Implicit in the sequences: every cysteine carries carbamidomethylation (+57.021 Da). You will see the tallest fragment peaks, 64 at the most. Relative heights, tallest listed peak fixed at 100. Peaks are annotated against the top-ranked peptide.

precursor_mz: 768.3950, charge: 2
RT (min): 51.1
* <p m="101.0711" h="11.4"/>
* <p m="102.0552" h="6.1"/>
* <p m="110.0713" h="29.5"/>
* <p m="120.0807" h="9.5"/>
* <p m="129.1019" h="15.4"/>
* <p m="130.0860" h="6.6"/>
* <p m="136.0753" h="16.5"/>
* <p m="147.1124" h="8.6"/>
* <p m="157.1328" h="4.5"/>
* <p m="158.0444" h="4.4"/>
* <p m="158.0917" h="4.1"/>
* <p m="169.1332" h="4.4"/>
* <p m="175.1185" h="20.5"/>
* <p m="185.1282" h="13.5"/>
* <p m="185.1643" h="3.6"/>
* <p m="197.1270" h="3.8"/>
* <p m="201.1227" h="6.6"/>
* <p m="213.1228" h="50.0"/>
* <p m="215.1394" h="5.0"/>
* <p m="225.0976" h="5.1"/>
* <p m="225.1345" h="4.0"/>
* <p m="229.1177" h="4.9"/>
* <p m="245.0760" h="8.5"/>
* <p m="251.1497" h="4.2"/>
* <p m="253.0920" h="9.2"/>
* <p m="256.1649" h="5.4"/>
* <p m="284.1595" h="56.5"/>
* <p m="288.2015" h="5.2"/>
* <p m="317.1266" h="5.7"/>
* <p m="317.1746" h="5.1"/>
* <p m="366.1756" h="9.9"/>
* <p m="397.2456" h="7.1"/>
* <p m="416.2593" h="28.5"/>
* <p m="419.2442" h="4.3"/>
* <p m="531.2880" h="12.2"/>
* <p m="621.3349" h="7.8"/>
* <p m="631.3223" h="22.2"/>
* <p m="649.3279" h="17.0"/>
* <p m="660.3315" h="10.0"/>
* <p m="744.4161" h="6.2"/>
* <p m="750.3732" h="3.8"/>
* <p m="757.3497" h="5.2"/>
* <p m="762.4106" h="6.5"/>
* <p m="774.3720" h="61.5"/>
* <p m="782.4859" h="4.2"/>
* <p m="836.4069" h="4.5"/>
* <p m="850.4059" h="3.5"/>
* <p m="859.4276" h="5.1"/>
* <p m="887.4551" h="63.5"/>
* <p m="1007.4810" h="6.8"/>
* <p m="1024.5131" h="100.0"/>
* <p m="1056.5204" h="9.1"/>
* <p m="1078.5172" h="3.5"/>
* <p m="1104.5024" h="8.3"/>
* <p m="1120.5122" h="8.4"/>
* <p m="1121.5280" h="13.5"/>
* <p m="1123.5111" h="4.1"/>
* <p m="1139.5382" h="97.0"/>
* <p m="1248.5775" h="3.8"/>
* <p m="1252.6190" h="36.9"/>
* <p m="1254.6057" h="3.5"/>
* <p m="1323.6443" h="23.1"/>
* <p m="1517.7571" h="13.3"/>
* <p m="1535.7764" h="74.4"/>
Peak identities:
- y(1), 175.1185
- y(2), 288.2015
- y(3), 416.2593
- y(4), 531.2880
- y(5), 660.3315
- y(6), 774.3720
- y(7), 887.4551
- y(8), 1024.5131
- y(9), 1139.5382
- y(10), 1252.6190
- b(2), 213.1228
- b(3), 284.1595
- b(4), 397.2456
- b(6), 649.3279
- b(7), 762.4106
- b(10), 1120.5122
- b(11), 1248.5775
- y(1)-NH3, 158.0917
- y(6)-NH3, 757.3497
- y(8)-NH3, 1007.4810
- y(9)-H2O, 1121.5280
- b(6)-H2O, 631.3223
- b(8)-NH3, 859.4276
- a(2), 185.1282
- a(3), 256.1649
- a(6), 621.3349
- precursor, 1535.7764
- int ID-CO, 201.1227
- int DH-CO, 225.0976
- int ID, 229.1177
- int ED, 245.0760
- int HL, 251.1497
- int DH, 253.0920
- int IDH, 366.1756
- Imm-Q, 101.0711
- Imm-E, 102.0552
- Imm-H, 110.0713
Match: (fo)-ALAIDHLNEDQLR
Est. probability: 85%
Other candidates: another sequence or form - 15%
Modifications: formylation on the N-terminus; Molecular formula: C65H106N20O23; Mass error: +1.0 ppm; Cleavages seen: 11 of 12; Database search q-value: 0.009; Organism: Mus musculus; Precursor neutral mass: 1534.775 Da

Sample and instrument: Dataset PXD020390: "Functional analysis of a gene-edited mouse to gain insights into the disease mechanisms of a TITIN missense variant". The sample under study is from Mus musculus. Experimental condition: material: heart. The proteins were cleaved with trypsin. Instrument of acquisition: Q Exactive.